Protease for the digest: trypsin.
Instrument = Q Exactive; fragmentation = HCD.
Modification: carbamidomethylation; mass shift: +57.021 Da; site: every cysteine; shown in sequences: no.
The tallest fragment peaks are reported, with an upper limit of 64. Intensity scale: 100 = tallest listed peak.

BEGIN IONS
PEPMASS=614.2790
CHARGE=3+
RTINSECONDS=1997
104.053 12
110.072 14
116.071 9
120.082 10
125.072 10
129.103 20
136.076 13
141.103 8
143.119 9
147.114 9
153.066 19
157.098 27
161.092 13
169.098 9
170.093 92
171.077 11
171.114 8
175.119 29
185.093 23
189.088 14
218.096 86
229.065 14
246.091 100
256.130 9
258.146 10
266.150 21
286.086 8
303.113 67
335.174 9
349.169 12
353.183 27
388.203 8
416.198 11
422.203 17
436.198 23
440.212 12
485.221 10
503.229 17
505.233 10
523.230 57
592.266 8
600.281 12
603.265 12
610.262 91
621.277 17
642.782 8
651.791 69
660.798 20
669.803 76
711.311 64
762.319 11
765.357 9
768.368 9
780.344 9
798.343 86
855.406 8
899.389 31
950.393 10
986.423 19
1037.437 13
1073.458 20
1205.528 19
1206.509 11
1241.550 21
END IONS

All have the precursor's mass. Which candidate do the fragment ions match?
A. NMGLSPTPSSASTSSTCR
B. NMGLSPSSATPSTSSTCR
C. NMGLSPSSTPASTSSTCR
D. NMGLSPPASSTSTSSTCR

D.

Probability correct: 99%
Ions assigned:
| m/z | ion |
|---|---|
| 104.05 | immonium M |
| 141.10 | internal PA-CO |
| 143.12 | internal GL-CO |
| 157.10 | internal SP-CO |
| 161.09 | internal ST-CO |
| 169.10 | internal PA |
| 171.08 | internal ST-H2O |
| 171.11 | internal GL |
| 175.12 | y1 |
| 185.09 | internal SP |
| 189.09 | internal ST |
| 218.10 | a2 |
| 229.07 | b2-NH3 |
| 246.09 | b2 |
| 256.13 | internal PAS |
| 258.15 | internal GLS |
| 266.15 | internal PPA |
| 286.09 | b3-NH3 |
| 303.11 | b3 |
| 353.18 | internal SPPA |
| 388.20 | a4 |
| 416.20 | b4 |
| 436.20 | y3 |
| 440.21 | internal PPASS |
| 485.22 | b5-H2O |
| 503.23 | b5 |
| 523.23 | y4 |
| 600.28 | b6 |
| 610.26 | y5 |
| 621.28 | y12^2 |
| 660.80 | y13-H2O^2 |
| 669.80 | y13^2 |
| 711.31 | y6 |
| 768.37 | b8 |
| 798.34 | y7 |
| 855.41 | b9 |
| 899.39 | y8 |
| 986.42 | y9 |
| 1073.46 | y10 |
| 1241.55 | y12 |